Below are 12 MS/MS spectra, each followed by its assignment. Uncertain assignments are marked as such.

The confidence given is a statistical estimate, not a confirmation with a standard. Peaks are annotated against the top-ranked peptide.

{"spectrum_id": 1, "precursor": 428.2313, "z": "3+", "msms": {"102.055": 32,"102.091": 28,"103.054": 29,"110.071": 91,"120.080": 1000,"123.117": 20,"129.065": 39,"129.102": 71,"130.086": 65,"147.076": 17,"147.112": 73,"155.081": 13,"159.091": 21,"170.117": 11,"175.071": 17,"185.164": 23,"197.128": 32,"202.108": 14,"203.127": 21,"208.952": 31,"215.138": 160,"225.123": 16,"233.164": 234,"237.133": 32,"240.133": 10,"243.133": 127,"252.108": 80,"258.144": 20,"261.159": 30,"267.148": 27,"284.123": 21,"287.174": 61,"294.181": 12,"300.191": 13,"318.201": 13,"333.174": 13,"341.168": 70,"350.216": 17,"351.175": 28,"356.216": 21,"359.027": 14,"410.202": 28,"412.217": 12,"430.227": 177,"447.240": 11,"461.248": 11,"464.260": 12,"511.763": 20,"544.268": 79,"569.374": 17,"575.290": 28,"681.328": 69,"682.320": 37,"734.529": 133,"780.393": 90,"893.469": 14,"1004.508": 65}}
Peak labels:
imm. E	102.055
imm. H	110.071
imm. F	120.080
y1-H2O+	129.102
y1-NH3+	130.086
y1+	147.112
int(PG)	155.081
int(LE-CO)	215.138
int(LE-H2O)	225.123
a2+	233.164
int(VH)	237.133
int(LE)	243.133
int(HN)	252.108
y2-H2O+	258.144
b2+	261.159
int(PGE)	284.123
y3+	333.174
y6++	341.168
int(IVH)	350.216
int(VHN)	351.175
int(LEI)	356.216
y4-H2O+	412.217
y4+	430.227
y8++	447.240
int(IVHN)	464.260
y9++	511.763
y5+	544.268
y6+	681.328
y7+	780.393
y8+	893.469
y9-H2O+	1004.508
ID: FLEIVHNPGEK
Posterior probability: 0.99

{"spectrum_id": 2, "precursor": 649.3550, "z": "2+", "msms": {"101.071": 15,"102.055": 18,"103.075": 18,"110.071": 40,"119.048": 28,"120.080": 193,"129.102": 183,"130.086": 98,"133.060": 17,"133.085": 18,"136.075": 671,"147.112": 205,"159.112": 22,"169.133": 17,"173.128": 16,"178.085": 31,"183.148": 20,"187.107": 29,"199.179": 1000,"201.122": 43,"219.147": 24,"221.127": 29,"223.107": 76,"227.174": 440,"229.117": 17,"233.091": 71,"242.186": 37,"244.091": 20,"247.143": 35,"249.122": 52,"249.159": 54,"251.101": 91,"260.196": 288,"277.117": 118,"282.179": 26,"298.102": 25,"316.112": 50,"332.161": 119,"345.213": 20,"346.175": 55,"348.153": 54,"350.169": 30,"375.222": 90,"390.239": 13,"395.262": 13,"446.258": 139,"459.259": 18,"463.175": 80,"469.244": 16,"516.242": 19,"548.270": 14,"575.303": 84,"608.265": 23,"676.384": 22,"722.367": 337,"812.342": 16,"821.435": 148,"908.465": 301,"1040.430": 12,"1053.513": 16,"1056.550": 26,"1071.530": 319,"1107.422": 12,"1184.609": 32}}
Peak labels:
imm. E	102.055
imm. F	120.080
y1-H2O+	129.102
y1-NH3+	130.086
imm. Y	136.075
y1+	147.112
int(SV-CO)	159.112
int(SV)	187.107
a2+	199.179
int(DL-CO)	201.122
int(VF-CO)	219.147
int(YS-CO)	223.107
b2+	227.174
int(DL)	229.117
int(YS-H2O)	233.091
y2-H2O+	242.186
int(VF)	247.143
int(FE-CO)	249.122
int(YS)	251.101
y2+	260.196
int(FE)	277.117
int(EAD-H2O)	298.102
int(EAD)	316.112
int(YSV-H2O)	332.161
int(FEA)	348.153
int(YSV)	350.169
y3+	375.222
b3+	390.239
y4+	446.258
b4-H2O+	459.259
y5+	575.303
y6+	722.367
y7+	821.435
y8+	908.465
y9-H2O+	1053.513
y9+	1071.530
y10+	1184.609
ID: LLYSVFEADLK
Posterior probability: 0.99

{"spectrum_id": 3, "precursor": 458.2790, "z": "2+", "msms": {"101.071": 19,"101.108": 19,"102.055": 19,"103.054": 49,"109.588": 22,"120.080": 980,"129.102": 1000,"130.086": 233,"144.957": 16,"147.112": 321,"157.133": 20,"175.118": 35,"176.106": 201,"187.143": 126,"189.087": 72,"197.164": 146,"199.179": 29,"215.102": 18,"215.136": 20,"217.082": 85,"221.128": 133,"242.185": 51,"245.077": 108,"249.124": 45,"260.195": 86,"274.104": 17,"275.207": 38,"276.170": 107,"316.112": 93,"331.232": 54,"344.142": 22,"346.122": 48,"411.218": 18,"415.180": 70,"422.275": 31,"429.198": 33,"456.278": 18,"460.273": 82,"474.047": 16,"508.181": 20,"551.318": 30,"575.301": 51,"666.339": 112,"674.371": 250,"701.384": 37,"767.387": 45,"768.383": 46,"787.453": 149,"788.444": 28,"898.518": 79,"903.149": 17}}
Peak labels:
a1+	101.108
imm. E	102.055
y1-H2O+	129.102
y1-NH3+	130.086
y1+	147.112
b2+	242.185
y2+	260.195
int(DEA)	316.112
y3+	331.232
int(VDE)	344.142
int(VDEA)	415.180
int(DEAL)	429.198
b4+	456.278
y4+	460.273
y5+	575.301
y6+	674.371
y7+	787.453
ID: KIVDEALK
Posterior probability: 0.99

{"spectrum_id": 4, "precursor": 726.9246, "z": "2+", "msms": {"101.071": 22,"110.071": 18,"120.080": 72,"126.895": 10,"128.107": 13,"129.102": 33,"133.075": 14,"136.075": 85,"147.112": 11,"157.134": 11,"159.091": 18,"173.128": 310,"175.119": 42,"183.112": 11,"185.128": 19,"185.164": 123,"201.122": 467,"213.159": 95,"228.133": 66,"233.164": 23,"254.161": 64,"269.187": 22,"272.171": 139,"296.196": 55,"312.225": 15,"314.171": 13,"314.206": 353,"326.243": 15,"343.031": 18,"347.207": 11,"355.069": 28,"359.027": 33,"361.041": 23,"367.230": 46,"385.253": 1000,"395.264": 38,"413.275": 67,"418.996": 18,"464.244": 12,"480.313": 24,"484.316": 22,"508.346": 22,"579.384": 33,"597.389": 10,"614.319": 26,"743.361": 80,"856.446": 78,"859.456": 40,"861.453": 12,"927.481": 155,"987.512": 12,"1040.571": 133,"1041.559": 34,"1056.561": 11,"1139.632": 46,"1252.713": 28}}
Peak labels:
int(LA-CO)	157.134
a2+	173.128
b2-H2O+	183.112
int(LA)	185.128
int(VL-CO)	185.164
b2+	201.122
int(VL)	213.159
int(PR)	254.161
b3-H2O+	296.196
int(VLV)	312.225
int(ALE)	314.171
b3+	314.206
int(LVL)	326.243
y3+	385.253
b4-H2O+	395.264
b4+	413.275
y8++	464.244
b5-H2O+	508.346
b6-H2O+	579.384
b6+	597.389
y5+	614.319
y6+	743.361
y7+	856.446
y8+	927.481
y9+	1040.571
y10+	1139.632
y11+	1252.713
ID: TVLVLALENDPRL
Posterior probability: 0.99

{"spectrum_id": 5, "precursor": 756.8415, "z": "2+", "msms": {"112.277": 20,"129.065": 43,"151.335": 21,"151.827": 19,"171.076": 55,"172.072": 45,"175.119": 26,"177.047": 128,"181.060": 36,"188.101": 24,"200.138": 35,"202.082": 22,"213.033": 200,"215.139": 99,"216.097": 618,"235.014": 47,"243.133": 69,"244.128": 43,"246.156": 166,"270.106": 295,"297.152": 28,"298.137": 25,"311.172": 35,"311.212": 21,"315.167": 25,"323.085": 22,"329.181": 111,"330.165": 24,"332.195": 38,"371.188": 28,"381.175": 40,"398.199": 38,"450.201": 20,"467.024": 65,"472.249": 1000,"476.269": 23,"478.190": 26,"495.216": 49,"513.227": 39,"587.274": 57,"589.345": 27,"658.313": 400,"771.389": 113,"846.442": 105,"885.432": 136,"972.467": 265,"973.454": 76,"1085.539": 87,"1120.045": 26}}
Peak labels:
y1+	175.119
a2+	188.101
b2+	216.097
b3-H2O+	311.172
b3+	329.181
b4-H2O+	398.199
b6+	658.313
ID: QSLSQNSDEYWR
Posterior probability: 0.80

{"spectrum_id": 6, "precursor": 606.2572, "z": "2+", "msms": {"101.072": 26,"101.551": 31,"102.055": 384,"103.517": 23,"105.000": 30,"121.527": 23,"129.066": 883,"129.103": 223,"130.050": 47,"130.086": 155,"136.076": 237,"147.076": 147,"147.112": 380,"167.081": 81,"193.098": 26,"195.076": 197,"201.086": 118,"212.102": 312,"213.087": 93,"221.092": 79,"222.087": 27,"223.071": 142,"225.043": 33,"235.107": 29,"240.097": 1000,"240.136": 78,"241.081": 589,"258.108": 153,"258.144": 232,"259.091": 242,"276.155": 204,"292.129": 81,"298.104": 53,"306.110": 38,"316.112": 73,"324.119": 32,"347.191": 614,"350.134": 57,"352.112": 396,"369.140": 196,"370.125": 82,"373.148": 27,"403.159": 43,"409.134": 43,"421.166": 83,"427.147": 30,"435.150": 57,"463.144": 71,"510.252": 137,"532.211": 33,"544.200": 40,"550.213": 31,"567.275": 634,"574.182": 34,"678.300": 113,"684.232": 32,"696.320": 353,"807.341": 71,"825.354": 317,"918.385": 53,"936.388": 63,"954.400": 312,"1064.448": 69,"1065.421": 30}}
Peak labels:
imm. Q	101.072
a1+	102.055
y1-H2O+	129.103
y1-NH3+	130.086
imm. Y	136.076
y1+	147.112
int(GY-CO)	193.098
int(AE)	201.086
int(GY)	221.092
int(YA)	235.107
b2-H2O+	240.097
b2-NH3+	241.081
b2+	258.108
y2-H2O+	258.144
int(EE)	259.091
y2+	276.155
int(GYA)	292.129
int(EEG-H2O)	298.104
int(EEG)	316.112
y3+	347.191
int(EGY)	350.134
b3-H2O+	369.140
b3-NH3+	370.125
y4+	510.252
y5+	567.275
y6-H2O+	678.300
y6+	696.320
y7-H2O+	807.341
y7+	825.354
y8-H2O+	936.388
y8+	954.400
y9-H2O+	1064.448
ID: EQEEEGYAEK
Posterior probability: 0.99

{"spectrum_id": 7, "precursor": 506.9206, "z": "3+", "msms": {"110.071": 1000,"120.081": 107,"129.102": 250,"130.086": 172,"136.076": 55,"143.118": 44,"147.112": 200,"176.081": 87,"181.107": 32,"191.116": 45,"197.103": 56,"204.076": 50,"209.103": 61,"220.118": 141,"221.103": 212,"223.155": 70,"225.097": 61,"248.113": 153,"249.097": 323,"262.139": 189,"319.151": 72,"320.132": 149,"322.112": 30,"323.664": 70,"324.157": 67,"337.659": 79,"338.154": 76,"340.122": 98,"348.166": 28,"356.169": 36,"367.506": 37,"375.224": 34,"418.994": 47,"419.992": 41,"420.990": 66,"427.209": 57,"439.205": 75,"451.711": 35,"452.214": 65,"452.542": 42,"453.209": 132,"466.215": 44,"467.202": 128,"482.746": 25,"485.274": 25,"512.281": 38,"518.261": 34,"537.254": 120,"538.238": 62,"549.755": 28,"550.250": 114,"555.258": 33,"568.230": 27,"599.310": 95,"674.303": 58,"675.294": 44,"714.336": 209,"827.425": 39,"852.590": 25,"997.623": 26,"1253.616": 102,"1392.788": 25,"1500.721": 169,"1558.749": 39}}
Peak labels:
imm. H	110.071
imm. F	120.081
y1-H2O+	129.102
y1-NH3+	130.086
y1+	147.112
int(HA-CO)	181.107
int(SH-CO)	197.103
int(HA)	209.103
int(SH)	225.097
b2-H2O+	248.113
b2-NH3+	249.097
y2+	262.139
b3-H2O+	319.151
b3-NH3+	320.132
int(DSH-H2O)	322.112
b6-H2O++	337.659
b6-NH3++	338.154
int(DSH)	340.122
int(HAF)	356.169
y3+	375.224
int(HAFA)	427.209
b8-H2O++	451.711
b8-NH3++	452.214
int(HIDS)	453.209
b4-H2O+	466.215
b4-NH3+	467.202
y8++	482.746
y4+	512.281
y9++	518.261
b5-H2O+	537.254
b5-NH3+	538.238
b5+	555.258
y5+	599.310
b6-H2O+	674.303
b6-NH3+	675.294
y6+	714.336
y7+	827.425
y11+	1253.616
ID: QHAFAHIDSHLDK
Posterior probability: 0.99

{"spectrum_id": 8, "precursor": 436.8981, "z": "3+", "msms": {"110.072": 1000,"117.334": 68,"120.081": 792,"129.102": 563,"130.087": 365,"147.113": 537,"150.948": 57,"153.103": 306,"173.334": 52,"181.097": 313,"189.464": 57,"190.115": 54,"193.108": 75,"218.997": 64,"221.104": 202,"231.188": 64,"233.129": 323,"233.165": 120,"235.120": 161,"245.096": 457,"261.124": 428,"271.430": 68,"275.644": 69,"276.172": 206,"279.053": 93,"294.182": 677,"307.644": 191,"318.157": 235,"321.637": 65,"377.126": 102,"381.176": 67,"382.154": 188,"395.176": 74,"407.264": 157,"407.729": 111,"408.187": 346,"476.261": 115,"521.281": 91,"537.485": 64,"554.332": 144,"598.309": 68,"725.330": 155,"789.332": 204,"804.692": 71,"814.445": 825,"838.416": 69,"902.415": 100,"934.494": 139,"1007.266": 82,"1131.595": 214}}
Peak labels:
imm. H	110.072
imm. F	120.081
y1-H2O+	129.102
y1-NH3+	130.087
y1+	147.113
int(PY-CO)	233.129
int(HP)	235.120
int(PM[Oxidation])	245.096
int(PY)	261.124
y2-H2O+	276.172
y2+	294.182
int(PM[Oxidation]H)	382.154
y3+	407.264
y6++	407.729
y7++	476.261
y4+	554.332
y9++	598.309
y6+	814.445
b7+	902.415
y7-NH3+	934.494
y9-CH4SO+	1131.595
ID: LPM[Oxidation]HPYFIFK
Posterior probability: 0.99

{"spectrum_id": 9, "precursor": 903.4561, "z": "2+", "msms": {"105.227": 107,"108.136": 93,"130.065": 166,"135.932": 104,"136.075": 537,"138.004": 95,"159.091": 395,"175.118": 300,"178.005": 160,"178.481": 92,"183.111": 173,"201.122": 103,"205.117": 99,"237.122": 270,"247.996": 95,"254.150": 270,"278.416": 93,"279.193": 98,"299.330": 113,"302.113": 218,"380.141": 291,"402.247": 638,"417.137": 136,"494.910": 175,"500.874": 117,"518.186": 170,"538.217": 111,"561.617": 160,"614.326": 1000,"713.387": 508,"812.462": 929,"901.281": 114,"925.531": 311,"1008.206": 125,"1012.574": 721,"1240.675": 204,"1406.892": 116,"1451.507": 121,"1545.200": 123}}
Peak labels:
imm. Y	136.075
imm. W	159.091
y1+	175.118
int(LS-H2O)	183.111
int(LS)	201.122
a2+	237.122
int(DW)	302.113
b3+	380.141
y3+	402.247
int(DWD)	417.137
int(TDWD)	518.186
y5+	614.326
y6+	713.387
y7+	812.462
y8+	925.531
y9+	1012.574
y11+	1240.675
ID: YTDWDLSIVVPDVQR
Posterior probability: 0.99

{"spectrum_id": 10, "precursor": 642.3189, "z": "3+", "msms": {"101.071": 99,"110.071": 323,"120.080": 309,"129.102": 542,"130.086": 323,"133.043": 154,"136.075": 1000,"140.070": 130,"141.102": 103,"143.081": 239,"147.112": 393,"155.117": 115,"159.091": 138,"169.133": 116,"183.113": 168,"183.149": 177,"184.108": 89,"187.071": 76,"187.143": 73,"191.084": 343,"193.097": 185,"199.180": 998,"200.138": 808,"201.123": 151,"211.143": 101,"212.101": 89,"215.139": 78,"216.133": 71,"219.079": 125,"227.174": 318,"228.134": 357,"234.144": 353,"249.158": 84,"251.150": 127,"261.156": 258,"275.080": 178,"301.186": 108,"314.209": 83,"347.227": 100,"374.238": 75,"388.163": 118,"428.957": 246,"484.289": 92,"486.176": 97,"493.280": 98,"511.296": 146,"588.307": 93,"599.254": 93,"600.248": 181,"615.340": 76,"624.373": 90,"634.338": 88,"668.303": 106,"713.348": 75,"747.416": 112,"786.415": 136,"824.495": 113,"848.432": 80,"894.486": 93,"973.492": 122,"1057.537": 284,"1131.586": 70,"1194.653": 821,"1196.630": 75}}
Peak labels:
imm. H	110.071
y1-H2O+	129.102
y1-NH3+	130.086
imm. Y	136.075
y1+	147.112
a2+	199.180
b2+	227.174
y2+	261.156
b3+	314.209
y3+	374.238
y4+	511.296
y5+	624.373
y8+	973.492
y9-NH3+	1057.537
y10+	1131.586
ID: LISMEGYGTDAYIHLNK
Posterior probability: 0.99

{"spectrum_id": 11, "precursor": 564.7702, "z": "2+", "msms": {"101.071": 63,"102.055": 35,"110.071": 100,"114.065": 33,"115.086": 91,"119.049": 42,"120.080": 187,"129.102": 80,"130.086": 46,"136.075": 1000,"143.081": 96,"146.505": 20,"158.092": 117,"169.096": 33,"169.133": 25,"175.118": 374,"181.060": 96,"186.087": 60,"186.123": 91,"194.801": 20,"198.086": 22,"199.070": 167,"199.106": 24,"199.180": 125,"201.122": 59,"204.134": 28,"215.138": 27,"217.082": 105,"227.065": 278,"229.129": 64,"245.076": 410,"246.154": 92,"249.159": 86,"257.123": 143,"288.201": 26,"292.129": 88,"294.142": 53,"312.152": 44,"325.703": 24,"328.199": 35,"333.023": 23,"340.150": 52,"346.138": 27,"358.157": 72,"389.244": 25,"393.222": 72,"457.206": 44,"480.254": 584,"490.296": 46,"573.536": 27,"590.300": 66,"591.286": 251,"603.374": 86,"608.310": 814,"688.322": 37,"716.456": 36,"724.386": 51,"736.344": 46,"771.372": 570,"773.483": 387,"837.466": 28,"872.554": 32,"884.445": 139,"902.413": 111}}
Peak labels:
imm. Q	101.071
a1+	102.055
imm. F	120.080
imm. Y	136.075
y1-NH3+	158.092
y1+	175.118
a2+	217.082
b2-H2O+	227.065
y2-NH3+	229.129
b2+	245.076
y2+	246.154
int(YQ)	292.129
b3-H2O+	340.150
b3+	358.157
y3+	393.222
y4+	480.254
y5-H2O+	590.300
y5-NH3+	591.286
y5+	608.310
y6+	771.372
ID: EDLYQSFAR
Posterior probability: 0.99

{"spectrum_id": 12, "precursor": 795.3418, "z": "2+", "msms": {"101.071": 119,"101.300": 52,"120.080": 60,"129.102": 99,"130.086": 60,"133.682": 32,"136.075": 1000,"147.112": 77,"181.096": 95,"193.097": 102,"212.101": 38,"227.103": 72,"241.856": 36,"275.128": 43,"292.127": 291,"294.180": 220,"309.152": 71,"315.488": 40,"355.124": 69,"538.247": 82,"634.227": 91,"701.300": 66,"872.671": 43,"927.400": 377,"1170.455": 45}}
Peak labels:
a2+	101.071
imm. F	120.080
y1-H2O+	129.102
y1-NH3+	130.086
imm. Y	136.075
y1+	147.112
int(NP)	212.101
int(PE)	227.103
b3+	292.127
y2+	294.180
y4+	538.247
int(PEYED)	634.227
y7+	927.400
ID: AGYQENPEYEDFK
Posterior probability: 0.90

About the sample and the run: The biological source of the sample is Saccharomycopsis capsularis. Cells scraped from YM agar after 24 days at 25°C; PreOmics iST lysis and LysC/trypsin digestion, with or without iST pseudo-fractionation; nanoLC C18 with 60 or 180 min gradient; Q Exactive DDA top-12 HCD. For digestion, trypsin was used. These spectra were measured on Q Exactive. The software merged each recognised isotope cluster into one peak at charge 1.